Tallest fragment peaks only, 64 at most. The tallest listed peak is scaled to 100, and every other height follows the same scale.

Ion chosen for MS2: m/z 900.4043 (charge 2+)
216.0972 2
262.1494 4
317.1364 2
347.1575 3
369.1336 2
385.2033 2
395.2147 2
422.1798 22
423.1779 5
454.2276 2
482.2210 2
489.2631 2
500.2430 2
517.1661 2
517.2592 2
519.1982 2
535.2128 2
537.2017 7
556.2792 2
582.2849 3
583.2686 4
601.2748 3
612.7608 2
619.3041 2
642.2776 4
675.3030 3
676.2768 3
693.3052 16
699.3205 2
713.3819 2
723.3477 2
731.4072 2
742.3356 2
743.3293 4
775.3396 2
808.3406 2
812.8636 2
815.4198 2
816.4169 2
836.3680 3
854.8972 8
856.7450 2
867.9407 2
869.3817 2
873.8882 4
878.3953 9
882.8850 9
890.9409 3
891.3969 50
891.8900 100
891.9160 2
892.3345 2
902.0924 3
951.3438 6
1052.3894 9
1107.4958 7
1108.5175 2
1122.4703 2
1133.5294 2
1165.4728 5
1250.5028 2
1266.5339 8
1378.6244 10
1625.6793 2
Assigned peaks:
mz,ion
262.1494,y2
422.1798,y3
537.2017,y4
693.3052,y5
808.3406,y6
535.2128,y8^2+
642.2776,y10^2+
742.3356,y12^2+
836.3680,y14^2+
216.0972,b2
517.2592,b5
731.4072,b7
1107.4958,b10
1378.6244,b12
1625.6793,b14
519.1982,y4-18
675.3030,y5-18
676.2768,y5-17
951.3438,y7-17
1052.3894,y8-17
1165.4728,y9-17
1266.5339,y10-17
500.2430,b5-17
601.2748,b6-17
713.3819,b7-18
815.4198,b8-17
489.2631,a5
891.3969,precursor-18^2+
891.8900,precursor-17^2+
Assignment: QSTSLTLTC(cam)DRDC(cam)SR
Estimated probability: 0.99
Other possibilities: -
PTMs: carbamidomethylation on C9 and carbamidomethylation on C13; Formula: C68H118N24O29S2; Theoretical neutral mass: 1798.7938 Da; Intensity explained: 74%; Cleavages seen: 11 of 14; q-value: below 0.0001; Taxon: Mus musculus; Order taken from the database: S4-L5, T6-L7, T8-C9

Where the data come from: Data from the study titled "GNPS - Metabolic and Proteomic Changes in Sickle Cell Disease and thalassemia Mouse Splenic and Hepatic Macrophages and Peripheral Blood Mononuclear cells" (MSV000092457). Organism of origin: Mus musculus. Recorded for this sample: material: spleen macrophages; health: beta-thalassemia; genotype: Hbbth3/+ (heterozygous beta1/beta2 globin deletion). Proteins were cut into peptides with trypsin. Tandem mass spectra were obtained on timsTOF Pro 2.